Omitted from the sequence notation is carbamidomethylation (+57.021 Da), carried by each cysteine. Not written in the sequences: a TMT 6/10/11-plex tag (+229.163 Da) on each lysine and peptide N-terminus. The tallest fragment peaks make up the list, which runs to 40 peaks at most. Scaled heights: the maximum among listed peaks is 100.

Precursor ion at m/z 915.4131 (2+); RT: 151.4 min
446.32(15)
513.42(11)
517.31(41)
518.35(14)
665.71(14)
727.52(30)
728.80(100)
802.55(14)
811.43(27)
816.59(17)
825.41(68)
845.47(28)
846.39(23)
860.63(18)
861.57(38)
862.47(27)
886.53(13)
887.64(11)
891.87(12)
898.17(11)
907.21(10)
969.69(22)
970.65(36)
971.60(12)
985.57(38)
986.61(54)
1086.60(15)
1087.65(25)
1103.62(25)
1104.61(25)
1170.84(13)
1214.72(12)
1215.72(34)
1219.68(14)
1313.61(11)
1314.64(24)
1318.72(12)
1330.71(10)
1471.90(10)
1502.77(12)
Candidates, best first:
- SEAPNWATQDS(fo)GFY (35%)
Measured neutral mass: 1828.812 Da
Annotation:
- b2, 446.32
- b3, 517.31
- b3 isotope, 518.35
- y7, 845.47
- a6, 886.53
- b7, 985.57
- b8, 1086.60
- b9, 1214.72
- y11, 1313.61

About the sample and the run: The sample was sourced from Homo sapiens. Recorded for this sample: run type: fraction series; strain: Jurkat; material: cells; health: T-cell acute lymphoblastic leukemia cell line; time: 4 hours; tmt channels: vehicle (DMSO) x3, ALV1 1 µM, ALV2 1 µM; fraction: 13. Proteolysis was carried out with trypsin. MS/MS on Orbitrap Fusion Lumos, fragmentation by CID. Fragments were measured at unit resolution, so match them within 0.5 m/z.